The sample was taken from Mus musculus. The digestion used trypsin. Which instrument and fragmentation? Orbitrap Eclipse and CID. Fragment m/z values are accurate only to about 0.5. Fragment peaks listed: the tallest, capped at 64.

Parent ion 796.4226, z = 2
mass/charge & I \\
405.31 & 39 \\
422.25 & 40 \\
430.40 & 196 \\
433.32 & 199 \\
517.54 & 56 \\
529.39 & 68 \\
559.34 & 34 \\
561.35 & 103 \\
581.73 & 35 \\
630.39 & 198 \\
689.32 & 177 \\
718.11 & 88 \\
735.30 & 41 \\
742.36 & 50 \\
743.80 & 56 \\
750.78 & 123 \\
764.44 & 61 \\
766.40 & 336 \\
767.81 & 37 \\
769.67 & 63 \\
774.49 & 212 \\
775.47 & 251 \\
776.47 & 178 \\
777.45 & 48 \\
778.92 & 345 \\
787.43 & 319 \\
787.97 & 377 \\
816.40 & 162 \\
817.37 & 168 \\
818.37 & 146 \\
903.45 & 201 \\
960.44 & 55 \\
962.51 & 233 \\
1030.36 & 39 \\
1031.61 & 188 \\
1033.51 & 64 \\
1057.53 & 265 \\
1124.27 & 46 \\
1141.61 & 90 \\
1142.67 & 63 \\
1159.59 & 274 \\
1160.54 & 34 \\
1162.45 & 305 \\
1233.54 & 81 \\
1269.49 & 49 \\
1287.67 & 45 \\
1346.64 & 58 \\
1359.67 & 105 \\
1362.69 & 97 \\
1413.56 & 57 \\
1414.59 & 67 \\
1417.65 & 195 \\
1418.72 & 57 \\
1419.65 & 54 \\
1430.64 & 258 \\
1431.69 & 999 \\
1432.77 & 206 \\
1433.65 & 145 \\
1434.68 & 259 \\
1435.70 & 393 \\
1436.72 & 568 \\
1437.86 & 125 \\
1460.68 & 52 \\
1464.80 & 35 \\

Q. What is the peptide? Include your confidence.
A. (tmtpro)-QQQSGEAEALAR
Posterior probability: 99%
Competing matches: none in contention

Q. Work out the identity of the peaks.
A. [(430.40, "y4"), (559.34, "y5 +E"), (630.39, "y6 +A"), (903.45, "y9 +SGE"), (1031.61, "y10 +Q"), (1159.59, "y11 +Q"), (433.32, "b1 +(tmtpro)-Q"), (561.35, "b2 +Q"), (689.32, "b3 +Q"), (776.47, "b4 +S"), (962.51, "b6 +GE"), (1033.51, "b7 +A"), (1162.45, "b8 +E"), (1233.54, "b9 +A"), (1346.64, "b10 +L"), (1417.65, "b11 +A"), (742.36, "y7-NH3"), (1141.61, "y11-H2O"), (405.31, "a1"), (816.40, "y8 or b5-NH3"), (787.43, "parent-H2O(2+)"), (777.45, "b4 M+1"), (1142.67, "y11-H2O M+1"), (1160.54, "y11 M+1"), (1418.72, "b11 M+1")]

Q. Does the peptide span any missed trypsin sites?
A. Missed cleavages: none.

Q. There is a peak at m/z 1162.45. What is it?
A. m/z 1162.45 is labelled b8, which refers to the first 8 residues (QQQSGEAE), charge 1+.